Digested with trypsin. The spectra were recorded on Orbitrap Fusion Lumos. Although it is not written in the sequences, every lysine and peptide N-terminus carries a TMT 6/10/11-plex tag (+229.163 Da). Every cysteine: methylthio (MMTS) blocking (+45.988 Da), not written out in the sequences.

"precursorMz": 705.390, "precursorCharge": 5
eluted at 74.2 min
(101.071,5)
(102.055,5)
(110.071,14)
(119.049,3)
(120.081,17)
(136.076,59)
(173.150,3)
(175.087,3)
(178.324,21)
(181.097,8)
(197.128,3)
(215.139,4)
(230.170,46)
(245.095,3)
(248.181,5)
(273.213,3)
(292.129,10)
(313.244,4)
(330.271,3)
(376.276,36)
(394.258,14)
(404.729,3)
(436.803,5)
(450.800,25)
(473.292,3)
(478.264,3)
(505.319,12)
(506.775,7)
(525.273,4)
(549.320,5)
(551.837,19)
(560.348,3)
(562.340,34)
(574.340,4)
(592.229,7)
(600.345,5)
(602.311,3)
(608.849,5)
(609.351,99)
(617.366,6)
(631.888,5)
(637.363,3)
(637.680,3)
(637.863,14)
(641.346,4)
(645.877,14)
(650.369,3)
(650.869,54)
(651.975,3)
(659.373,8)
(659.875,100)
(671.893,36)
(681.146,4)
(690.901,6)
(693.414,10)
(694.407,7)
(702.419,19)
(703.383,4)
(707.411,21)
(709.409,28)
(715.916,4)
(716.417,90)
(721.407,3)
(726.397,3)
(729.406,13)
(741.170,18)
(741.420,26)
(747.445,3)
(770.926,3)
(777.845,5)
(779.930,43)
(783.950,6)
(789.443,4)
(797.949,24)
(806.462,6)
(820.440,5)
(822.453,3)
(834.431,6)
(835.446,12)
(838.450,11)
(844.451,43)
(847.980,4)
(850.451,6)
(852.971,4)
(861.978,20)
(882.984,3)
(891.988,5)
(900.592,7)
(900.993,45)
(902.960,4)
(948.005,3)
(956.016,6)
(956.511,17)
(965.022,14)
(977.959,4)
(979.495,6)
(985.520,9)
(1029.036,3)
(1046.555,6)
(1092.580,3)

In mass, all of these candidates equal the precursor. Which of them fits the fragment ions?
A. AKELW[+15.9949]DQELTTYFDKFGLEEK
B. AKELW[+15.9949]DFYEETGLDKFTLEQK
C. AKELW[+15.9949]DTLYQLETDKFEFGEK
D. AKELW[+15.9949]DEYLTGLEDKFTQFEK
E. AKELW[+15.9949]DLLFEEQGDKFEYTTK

C, namely AKELW[+15.9949]DTLYQLETDKFEFGEK. Matched b and y ions stand at 8 for A, 7 for B, 22 for C, 9 for D and 7 for E.

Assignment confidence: 90%
Ion assignments:
y1	376.28
y2	505.32
y3	562.34
y4	709.41
y5	838.45
y6	985.52
y7²⁺	671.89
y8²⁺	729.41
y9²⁺	779.93
y10²⁺	844.45
y11²⁺	900.99
y12²⁺	965.02
y13²⁺	1046.56
b3²⁺	394.26
b4	900.59
b4²⁺	450.80
b5²⁺	551.84
b6²⁺	609.35
b7²⁺	659.88
b8²⁺	716.42
b9²⁺	797.95
b10²⁺	861.98
y5-H2O	820.44
y9-H2O²⁺	770.93
y10-H2O²⁺	835.45
y11-H2O²⁺	891.99
y12-H2O²⁺	956.02
y12-NH3²⁺	956.51
b6-H2O²⁺	600.35
b7-H2O²⁺	650.87
b8-H2O²⁺	707.41
b10-H2O²⁺	852.97
a1	273.21
int. TL-H2O	197.13
int. TL	215.14
int. YQ	292.13
int. DK	473.29
int. TDK	574.34
int. ETDK	703.38
int. TDKF	721.41
Q immonium	101.07
E immonium	102.06
F immonium	120.08
Y immonium	136.08
intact tag	230.17